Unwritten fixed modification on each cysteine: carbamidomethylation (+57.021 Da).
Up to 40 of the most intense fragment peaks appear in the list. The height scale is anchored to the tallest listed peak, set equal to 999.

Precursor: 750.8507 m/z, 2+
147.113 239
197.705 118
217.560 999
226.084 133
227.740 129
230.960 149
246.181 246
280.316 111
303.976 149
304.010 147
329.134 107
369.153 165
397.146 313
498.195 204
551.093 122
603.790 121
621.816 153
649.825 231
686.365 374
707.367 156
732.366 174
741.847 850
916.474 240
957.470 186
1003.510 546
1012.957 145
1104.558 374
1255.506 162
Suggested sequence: SN[+0.9840]GHTSADQLNEVK
Confidence: probable
Modified residues: deamidation on N2
Peak assignments:
147.113 239 y(1)
197.705 118 ?
217.560 999 ?
226.084 133 ?
227.740 129 ?
230.960 149 ?
246.181 246 y(2)
280.316 111 ?
303.976 149 ?
304.010 147 ?
329.134 107 ?
369.153 165 a(4)
397.146 313 b(4)
498.195 204 b(5)
551.093 122 ?
603.790 121 ?
621.816 153 ?
649.825 231 y(12)^2
686.365 374 ?
707.367 156 ?
732.366 174 ?
741.847 850 p-18^2
916.474 240 y(8)
957.470 186 ?
1003.510 546 y(9)
1012.957 145 ?
1104.558 374 y(10)
1255.506 162 b(12)

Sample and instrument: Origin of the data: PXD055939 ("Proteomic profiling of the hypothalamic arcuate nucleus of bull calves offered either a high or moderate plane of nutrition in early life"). Biological source: Bos taurus. Proteolytic enzyme: trypsin. How were the spectra acquired? On Q Exactive HF, using HCD.